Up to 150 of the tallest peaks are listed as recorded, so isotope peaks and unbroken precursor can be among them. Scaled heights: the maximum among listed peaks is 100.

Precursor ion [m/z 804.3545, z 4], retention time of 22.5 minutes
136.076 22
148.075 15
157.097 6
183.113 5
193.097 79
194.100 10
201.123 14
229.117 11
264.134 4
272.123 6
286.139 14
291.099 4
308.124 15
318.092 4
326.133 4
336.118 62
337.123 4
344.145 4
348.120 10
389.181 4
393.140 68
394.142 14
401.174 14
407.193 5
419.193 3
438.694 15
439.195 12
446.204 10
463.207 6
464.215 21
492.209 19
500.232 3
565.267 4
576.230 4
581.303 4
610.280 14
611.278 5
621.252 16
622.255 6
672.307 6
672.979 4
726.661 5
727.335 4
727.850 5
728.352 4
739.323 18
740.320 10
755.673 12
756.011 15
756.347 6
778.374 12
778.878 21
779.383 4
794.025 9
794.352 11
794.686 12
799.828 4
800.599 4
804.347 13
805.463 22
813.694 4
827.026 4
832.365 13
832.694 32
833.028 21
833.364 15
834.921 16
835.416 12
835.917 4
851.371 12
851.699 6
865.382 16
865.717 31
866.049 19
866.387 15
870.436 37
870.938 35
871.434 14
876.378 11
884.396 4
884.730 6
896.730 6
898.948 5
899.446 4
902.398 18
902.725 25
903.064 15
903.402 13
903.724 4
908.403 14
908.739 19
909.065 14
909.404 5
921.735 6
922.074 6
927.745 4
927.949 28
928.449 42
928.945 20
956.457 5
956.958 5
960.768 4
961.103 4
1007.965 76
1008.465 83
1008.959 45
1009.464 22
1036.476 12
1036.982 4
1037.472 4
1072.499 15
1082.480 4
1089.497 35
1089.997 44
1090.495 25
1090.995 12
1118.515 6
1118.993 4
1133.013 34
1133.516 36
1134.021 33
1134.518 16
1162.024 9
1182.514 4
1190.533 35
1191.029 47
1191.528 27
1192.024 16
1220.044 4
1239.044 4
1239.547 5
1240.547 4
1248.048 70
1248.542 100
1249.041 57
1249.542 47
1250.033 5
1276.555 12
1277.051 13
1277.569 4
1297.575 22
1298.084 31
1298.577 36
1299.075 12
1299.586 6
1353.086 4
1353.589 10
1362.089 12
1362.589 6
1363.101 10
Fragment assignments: 463.207 y4, 610.280 y5, 739.323 y6, 876.378 y7, 438.694 y7^2, 1072.499 y9, 727.850 y12^2, 778.374 y13^2, 834.921 y14^2, 870.436 y15^2, 927.949 y16^2, 1007.965 y17^2, 672.307 y17^3, 1089.497 y18^2, 726.661 y18^3, 1133.013 y19^2, 755.673 y19^3, 1190.533 y20^2, 794.025 y20^3, 1248.048 y21^2, 832.365 y21^3, 1297.575 y22^2, 865.382 y22^3, 1362.089 y23^2, 908.403 y23^3, 336.118 b2, 393.140 b3, 492.209 b4, 621.252 b5, 1239.044 y21-H2O^2, 1353.086 y23-H2O^2, 1353.589 y23-NH3^2, 193.097 a1, 308.124 a2, 464.215 a4, 804.347 prec^4, 157.097 internal GV, 201.123 internal VE-CO, 229.117 internal VE, 272.123 internal DGV, 286.139 internal GVE, 318.092 internal DDS, 326.133 internal EVD-H2O, 344.145 internal EVD, 136.076 Imm-Y, 194.100 a1 isotope, 337.123 b2 isotope, 394.142 b3 isotope, 439.195 y7^2 isotope, 611.278 y5 isotope, 622.255 b5 isotope, 728.352 y12^2 isotope, 740.320 y6 isotope, 756.011 y19^3 isotope, 756.347 y19^3 2nd isotope, 778.878 y13^2 isotope, 779.383 y13^2 2nd isotope, 794.352 y20^3 isotope, 794.686 y20^3 2nd isotope, 832.694 y21^3 isotope, 833.028 y21^3 2nd isotope, 833.364 y21^3 3rd isotope, 835.416 y14^2 isotope, 835.917 y14^2 2nd isotope, 865.717 y22^3 isotope, 866.049 y22^3 2nd isotope, 866.387 y22^3 3rd isotope, 870.938 y15^2 isotope, 871.434 y15^2 2nd isotope, 908.739 y23^3 isotope, 928.449 y16^2 isotope, 928.945 y16^2 2nd isotope, 1008.465 y17^2 isotope, 1008.959 y17^2 2nd isotope, 1009.464 y17^2 3rd isotope, 1089.997 y18^2 isotope, 1090.495 y18^2 2nd isotope, 1090.995 y18^2 3rd isotope, 1133.516 y19^2 isotope, 1134.021 y19^2 2nd isotope, 1134.518 y19^2 3rd isotope, 1191.029 y20^2 isotope, 1191.528 y20^2 2nd isotope, 1192.024 y20^2 3rd isotope, 1239.547 y21-H2O^2 isotope, 1248.542 y21^2 isotope, 1249.041 y21^2 2nd isotope, 1249.542 y21^2 3rd isotope, 1298.084 y22^2 isotope, 1298.577 y22^2 2nd isotope, 1299.075 y22^2 3rd isotope, 1362.589 y23^2 isotope, 1363.101 y23^2 2nd isotope
Sequence: (cam)-YDGVEVDDSYC(cam)DALTRPEPVHEFC(cam)AGR [60%] / YD(cam)GVEVDDSYC(cam)DALTRPEPVHEFC(cam)AGR [15%] / another sequence or form [25%]
Positional isomers that this scan does not fully resolve.

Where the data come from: The sample was taken from Mus musculus. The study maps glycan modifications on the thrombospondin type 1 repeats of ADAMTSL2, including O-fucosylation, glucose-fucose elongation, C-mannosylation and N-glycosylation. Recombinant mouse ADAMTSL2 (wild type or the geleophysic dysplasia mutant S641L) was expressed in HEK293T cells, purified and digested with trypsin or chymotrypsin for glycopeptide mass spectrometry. Recorded for this sample: strain: HEK293T (expression host); material: purified recombinant ADAMTSL2-Myc-6xHis protein. Digestion: trypsin. The peptide ions were fragmented by HCD; the mass spectrometer was Q Exactive.